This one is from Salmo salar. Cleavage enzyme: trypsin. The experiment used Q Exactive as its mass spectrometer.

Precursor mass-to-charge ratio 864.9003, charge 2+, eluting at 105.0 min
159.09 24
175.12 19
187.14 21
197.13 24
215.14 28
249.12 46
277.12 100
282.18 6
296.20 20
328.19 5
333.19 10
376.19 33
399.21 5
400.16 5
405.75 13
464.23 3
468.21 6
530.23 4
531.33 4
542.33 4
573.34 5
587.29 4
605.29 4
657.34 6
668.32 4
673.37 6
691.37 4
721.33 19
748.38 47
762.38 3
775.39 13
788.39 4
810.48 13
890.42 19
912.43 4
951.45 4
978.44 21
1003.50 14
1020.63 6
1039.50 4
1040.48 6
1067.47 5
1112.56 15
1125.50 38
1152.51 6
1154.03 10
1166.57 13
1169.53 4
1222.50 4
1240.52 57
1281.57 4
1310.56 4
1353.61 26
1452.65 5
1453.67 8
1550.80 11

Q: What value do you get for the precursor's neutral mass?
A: The m/z less the proton mass (1.00728), all multiplied by 2, is 1727.786 Da.

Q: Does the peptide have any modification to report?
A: Yes, this peptide has carbamidomethylation on C10.

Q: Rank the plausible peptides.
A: FEVIDFDDGC[+57.0215]GSVLR
How sure: 99%

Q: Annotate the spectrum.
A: y1 = 175.12 | a2 = 249.12 | b2 = 277.12 | internal VID = 328.19 | b3 = 376.19 | y5 = 531.33 | y7 = 748.38 | y10 = 1125.50 | y11 = 1240.52 | y12 = 1353.61